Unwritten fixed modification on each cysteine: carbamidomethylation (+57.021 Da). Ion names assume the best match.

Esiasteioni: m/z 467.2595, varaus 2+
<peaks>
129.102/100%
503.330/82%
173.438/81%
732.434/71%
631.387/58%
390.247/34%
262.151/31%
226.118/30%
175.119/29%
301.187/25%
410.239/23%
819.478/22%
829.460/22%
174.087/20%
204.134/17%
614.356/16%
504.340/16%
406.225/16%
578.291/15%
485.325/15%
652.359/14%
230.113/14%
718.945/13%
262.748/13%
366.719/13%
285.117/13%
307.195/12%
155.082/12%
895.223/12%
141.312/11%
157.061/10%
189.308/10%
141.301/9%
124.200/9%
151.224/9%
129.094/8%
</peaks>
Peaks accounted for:
  175.119 y1
  262.151 y2
  390.247 y3
  503.330 y4
  631.387 y5
  732.434 y6
  366.719 y6 2+
  819.478 y7
  410.239 y7 2+
  485.325 y4-H2O
  614.356 y5-NH3
  307.195 y5-H2O 2+
  285.117 b3-H2O
  174.087 a2
  230.113 internal TQ
Best candidate: NSTQLKSR
Confidence: 99%
Not ruled out: -
Elemental formula: C37H68N14O14; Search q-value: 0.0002; Protein: Pericentriolar material 1 protein (Pcm1, Q9R0L6); Protein's organism: Mus musculus

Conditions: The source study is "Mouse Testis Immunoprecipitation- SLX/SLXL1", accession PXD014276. Source organism: Mus musculus. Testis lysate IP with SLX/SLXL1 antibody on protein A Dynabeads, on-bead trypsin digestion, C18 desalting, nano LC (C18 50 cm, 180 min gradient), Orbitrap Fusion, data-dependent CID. Sample details: material: testis lysate; treatment: SLX/SLXL1 antibody immunoprecipitation. The protease here was trypsin. The fragments were produced by HCD.